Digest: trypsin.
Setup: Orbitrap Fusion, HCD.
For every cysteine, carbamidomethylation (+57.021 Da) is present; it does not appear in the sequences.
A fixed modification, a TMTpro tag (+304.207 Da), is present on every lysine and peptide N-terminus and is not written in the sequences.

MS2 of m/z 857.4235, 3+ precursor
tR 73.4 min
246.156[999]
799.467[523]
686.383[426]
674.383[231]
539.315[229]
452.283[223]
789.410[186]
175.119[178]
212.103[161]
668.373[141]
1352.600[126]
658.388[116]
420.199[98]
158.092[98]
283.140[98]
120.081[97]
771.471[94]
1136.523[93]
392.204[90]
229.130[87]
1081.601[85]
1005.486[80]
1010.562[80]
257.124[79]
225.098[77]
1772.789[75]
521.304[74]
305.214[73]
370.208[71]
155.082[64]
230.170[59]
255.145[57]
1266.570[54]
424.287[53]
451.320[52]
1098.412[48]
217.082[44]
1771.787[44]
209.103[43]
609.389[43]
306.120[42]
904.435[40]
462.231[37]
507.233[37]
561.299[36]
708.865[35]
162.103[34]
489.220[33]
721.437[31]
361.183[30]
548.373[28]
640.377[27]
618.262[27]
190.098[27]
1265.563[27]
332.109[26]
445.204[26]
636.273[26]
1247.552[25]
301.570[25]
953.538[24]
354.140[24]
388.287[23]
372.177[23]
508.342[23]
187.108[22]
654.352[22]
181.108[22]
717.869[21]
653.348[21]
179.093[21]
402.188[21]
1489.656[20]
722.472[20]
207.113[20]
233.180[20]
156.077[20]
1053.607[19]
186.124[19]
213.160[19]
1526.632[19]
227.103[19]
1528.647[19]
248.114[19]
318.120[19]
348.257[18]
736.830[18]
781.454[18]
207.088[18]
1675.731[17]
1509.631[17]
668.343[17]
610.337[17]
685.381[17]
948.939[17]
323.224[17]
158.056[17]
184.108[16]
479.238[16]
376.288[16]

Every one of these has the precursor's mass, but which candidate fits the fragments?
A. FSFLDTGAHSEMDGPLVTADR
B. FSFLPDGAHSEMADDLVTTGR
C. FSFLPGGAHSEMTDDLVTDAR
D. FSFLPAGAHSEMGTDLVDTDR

Choose C, FSFLPGGAHSEMTDDLVTDAR.

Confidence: 0.99
Peak assignments:
* 175.119 = y1
* 246.156 = y2
* 361.183 = y3
* 462.231 = y4
* 561.299 = y5
* 674.383 = y6
* 789.410 = y7
* 904.435 = y8
* 1005.486 = y9
* 1136.523 = y10
* 1265.563 = y11
* 1352.600 = y12
* 1489.656 = y13
* 1771.787 = y17
* 452.283 = b1
* 539.315 = b2
* 686.383 = b3
* 799.467 = b4
* 953.538 = b6
* 1010.562 = b7
* 1081.601 = b8
* 653.348 = b10++
* 717.869 = b11++
* 948.939 = b15++
* 158.092 = y1-NH3
* 229.130 = y2-NH3
* 445.204 = y4-NH3
* 1247.552 = y11-H2O
* 521.304 = b2-H2O
* 668.373 = b3-H2O
* 781.454 = b4-H2O
* 708.865 = b11-H2O++
* 424.287 = a1
* 658.388 = a3
* 771.471 = a4
* 1053.607 = a8
* 155.082 = PG internal
* 181.108 = AH-CO internal
* 207.088 = HS-H2O internal
* 209.103 = AH internal
* 212.103 = PGG internal
* 213.160 = LV internal
* 217.082 = SE internal
* 225.098 = HS internal
* 283.140 = PGGA internal
* 332.109 = TDD internal
* 354.140 = HSE internal
* 420.199 = PGGAH internal
* 507.233 = PGGAHS internal
* 120.081 = imm. F
* 305.214 = tag ion
* 1772.789 = y17 isotope